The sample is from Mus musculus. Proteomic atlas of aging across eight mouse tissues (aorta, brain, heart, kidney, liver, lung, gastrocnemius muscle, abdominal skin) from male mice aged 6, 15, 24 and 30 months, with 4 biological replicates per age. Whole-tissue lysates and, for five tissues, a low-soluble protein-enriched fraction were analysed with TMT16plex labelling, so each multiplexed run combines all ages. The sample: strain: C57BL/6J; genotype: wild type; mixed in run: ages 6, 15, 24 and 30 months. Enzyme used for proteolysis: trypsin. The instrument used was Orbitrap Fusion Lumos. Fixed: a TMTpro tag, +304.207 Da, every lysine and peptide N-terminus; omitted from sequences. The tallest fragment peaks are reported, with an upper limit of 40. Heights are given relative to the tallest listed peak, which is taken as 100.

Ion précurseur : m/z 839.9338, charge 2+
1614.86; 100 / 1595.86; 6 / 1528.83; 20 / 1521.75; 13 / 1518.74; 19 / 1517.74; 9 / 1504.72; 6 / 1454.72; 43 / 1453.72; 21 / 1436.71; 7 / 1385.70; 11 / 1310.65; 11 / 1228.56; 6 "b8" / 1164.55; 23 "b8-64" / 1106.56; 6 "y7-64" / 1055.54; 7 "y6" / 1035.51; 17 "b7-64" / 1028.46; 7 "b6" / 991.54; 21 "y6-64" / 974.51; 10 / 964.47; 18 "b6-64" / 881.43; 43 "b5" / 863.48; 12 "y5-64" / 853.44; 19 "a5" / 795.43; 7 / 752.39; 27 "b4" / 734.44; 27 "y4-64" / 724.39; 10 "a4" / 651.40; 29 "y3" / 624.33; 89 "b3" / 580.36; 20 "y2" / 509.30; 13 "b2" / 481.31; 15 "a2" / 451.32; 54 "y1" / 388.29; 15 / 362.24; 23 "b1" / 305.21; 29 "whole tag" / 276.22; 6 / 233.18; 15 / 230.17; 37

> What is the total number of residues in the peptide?
9 residues long.

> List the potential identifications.
GFDQEM(+15.99)AEK
Certainty: almost certain

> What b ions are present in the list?
b1, b2, b3, b4, b5, b6 and b8.

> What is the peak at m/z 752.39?
The signal at m/z 752.39 is annotated b4: the first 4 residues (GFDQ), charge 1+.